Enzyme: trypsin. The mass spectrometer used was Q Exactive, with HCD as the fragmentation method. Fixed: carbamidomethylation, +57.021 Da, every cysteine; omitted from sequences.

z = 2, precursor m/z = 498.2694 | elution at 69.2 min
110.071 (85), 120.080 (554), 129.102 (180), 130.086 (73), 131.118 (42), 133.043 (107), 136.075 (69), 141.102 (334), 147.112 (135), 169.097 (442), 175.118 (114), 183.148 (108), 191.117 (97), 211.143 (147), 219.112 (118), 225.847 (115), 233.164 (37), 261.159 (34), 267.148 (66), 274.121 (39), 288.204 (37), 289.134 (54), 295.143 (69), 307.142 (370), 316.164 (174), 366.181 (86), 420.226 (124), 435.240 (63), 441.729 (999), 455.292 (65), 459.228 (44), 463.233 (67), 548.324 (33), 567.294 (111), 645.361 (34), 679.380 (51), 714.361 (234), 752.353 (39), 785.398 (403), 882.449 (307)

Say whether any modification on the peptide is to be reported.
None to report.

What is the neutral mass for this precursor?
994.524 Da, the result of (m/z minus 1.00728) times 2.

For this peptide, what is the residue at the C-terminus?
Residue: lysine (K).

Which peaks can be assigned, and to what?
147.112 = y1+; 307.142 = y2+; 420.226 = y3+; 567.294 = y4+; 714.361 = y5+; 785.398 = y6+; 882.449 = y7+; 441.729 = y7++; 211.143 = b2+; 129.102 = y1-H2O+; 130.086 = y1-NH3+; 289.134 = y2-H2O+; 183.148 = a2+; 141.102 = int(PA-CO); 169.097 = int(PA); 191.117 = int(AF-CO); 219.112 = int(AF); 233.164 = int(FL-CO); 261.159 = int(FL); 267.148 = int(FF-CO); 274.121 = int(LC); 295.143 = int(FF); 316.164 = int(PAF); 366.181 = int(AFF); 463.233 = int(PAFF); 120.080 = imm(F); 133.043 = imm(C(cam))

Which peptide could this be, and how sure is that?
1) IPAFFLCK (0.99)

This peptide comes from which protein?
Actin-like protein 6A (ACTL6A, O96019), residues 146 to 153 (other genes whose proteins hold it: 1).